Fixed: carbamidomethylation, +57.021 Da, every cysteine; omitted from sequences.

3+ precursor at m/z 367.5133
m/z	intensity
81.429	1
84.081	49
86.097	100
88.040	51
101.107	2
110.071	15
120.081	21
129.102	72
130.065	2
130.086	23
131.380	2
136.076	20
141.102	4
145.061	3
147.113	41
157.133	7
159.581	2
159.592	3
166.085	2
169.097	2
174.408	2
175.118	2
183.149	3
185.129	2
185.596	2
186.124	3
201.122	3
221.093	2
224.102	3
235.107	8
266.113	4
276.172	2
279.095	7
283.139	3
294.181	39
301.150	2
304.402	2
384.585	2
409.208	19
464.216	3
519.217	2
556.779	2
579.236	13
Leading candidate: none found
Observed mass: 1099.518 Da

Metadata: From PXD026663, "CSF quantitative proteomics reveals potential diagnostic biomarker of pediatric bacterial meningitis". The sample is from Homo sapiens. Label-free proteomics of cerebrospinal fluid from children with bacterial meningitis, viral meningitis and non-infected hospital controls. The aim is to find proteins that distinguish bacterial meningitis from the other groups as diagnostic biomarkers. The sample: material: cerebrospinal fluid. Enzyme: trypsin. The measurements were made on Q Exactive. Fragments with a clear isotope pattern were recalculated as singly charged ions.